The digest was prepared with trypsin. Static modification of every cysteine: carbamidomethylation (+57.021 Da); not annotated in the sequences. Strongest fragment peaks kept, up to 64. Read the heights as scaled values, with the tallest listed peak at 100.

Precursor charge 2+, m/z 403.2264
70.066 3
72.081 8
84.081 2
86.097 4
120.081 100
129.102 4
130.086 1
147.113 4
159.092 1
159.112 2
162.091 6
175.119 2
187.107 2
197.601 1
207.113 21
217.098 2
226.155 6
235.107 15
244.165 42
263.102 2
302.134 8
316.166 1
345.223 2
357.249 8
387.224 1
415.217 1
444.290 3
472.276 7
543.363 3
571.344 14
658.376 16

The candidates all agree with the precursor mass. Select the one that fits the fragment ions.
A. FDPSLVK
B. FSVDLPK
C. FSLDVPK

Selected: B, FSVDLPK. How many b and y ions match? 3 for A, 7 for B and 5 for C.

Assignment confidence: 99%
Interpreted peaks:
70.066	immonium P
72.081	immonium V
84.081	immonium K-17
86.097	immonium L/I
120.081	immonium F
129.102	y1-18
130.086	y1-17
147.113	y1
159.112	internal SV-28
187.107	internal SV
207.113	a2
217.098	b2-18
226.155	y2-18
235.107	b2
244.165	y2
302.134	internal SVD
316.166	b3-18
357.249	y3
415.217	internal SVDL
472.276	y4
571.344	y5
658.376	y6